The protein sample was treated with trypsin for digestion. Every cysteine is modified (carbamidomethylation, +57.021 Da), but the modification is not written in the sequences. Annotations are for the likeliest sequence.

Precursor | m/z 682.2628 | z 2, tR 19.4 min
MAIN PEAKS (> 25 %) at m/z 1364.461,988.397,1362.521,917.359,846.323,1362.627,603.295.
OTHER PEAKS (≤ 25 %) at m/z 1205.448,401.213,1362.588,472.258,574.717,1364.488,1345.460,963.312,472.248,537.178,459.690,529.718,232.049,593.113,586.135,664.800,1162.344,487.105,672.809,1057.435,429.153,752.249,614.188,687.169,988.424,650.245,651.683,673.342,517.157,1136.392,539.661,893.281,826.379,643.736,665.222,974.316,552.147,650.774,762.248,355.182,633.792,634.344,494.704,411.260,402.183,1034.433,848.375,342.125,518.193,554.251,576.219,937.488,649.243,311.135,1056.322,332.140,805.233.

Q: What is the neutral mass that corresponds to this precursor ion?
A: Result 1362.511 Da; calc: (m/z − 1.00728) × 2.

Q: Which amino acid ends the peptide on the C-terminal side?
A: That is arginine (R).

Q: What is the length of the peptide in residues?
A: Number of residues: 12.

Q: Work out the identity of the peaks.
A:
| m/z | ion |
|---|---|
| 401.213 | y3 |
| 429.153 | b5-H2O |
| 472.248 | y4 |
| 494.704 | y8^2 |
| 574.717 | y9^2 |
| 603.295 | y5 |
| 846.323 | y6 |
| 917.359 | y7 |
| 963.312 | b9 |
| 988.397 | y8 |
| 1205.448 | y10 |

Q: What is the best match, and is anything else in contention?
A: SAGCAAY[+79.9663]MAPER [0.99]

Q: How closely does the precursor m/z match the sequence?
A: Calc. m/z 682.2622, error +0.9 ppm.

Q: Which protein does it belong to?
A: Dual specificity mitogen-activated protein kinase kinase 7 (MAP2K7, O14733), residues 277 to 288.

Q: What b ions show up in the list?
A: b9.